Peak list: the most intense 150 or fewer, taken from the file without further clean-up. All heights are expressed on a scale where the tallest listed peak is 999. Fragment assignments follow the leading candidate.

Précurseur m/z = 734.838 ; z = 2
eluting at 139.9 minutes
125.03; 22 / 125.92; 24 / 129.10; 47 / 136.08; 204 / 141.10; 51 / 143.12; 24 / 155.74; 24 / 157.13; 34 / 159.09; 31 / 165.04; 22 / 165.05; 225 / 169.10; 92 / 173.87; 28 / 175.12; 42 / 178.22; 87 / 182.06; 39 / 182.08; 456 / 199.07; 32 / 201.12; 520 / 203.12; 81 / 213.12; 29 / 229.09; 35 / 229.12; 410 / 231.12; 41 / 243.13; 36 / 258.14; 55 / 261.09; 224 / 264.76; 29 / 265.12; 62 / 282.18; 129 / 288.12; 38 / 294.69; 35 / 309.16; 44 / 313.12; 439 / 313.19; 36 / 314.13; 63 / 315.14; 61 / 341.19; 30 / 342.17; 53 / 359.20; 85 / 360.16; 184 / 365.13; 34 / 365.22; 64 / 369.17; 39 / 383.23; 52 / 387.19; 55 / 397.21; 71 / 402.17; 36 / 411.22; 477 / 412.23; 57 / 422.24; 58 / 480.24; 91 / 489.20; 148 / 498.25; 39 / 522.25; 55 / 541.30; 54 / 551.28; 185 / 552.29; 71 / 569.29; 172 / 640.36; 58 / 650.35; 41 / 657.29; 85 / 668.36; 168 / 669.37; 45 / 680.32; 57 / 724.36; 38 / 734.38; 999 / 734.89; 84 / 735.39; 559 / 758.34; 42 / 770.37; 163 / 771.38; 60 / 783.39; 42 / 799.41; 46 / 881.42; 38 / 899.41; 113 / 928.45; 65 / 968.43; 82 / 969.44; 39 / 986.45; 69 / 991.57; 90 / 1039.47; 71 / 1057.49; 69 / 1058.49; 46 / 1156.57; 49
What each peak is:
182.08,y1 +Y
313.12,y2 +M
229.12,b2 +DL
360.16,b3 +M
489.20,b4 +E
657.29,b6 +PA
770.37,b7 +L
899.41,b8 +E
986.45,b9 +S
1057.49,b10 +A
968.43,b9-H2O
1039.47,b10-H2O
201.12,a2
141.10,internal-PA-CO
169.10,internal-PA
203.12,internal-VM-CO
231.12,internal-VM
243.13,internal-LE
258.14,internal-SAV
261.09,internal-ME
282.18,internal-PAL
288.12,internal-ESA
387.19,internal-ESAV
411.22,internal-EPAL
498.25,internal-PALES
569.29,internal-PALESA
136.08,imm Y
314.13,y2 13C
412.23,internal-EPAL 13C
771.38,b7 13C
969.44,b9-H2O 13C
1058.49,b10 13C
Peptide call: DLMEPALESAVMY (prob. 99%)
Modified residues: none | Monoisotopic mass: 1467.6626 Da | Bonds covered: 10 of 12

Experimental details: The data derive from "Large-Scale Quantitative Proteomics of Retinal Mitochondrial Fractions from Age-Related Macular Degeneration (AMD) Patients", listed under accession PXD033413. Sample source (organism): Homo sapiens. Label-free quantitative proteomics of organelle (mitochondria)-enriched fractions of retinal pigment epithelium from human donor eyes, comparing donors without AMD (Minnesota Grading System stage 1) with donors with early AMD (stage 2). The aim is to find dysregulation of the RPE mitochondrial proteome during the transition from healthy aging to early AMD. Sample conditions: material: retinal pigment epithelium, organelle-enriched fraction; clinical group: no AMD (Minnesota Grading System stage 1). Peptides were produced with trypsin as the protease. Mass spectrometer: Orbitrap Fusion Lumos.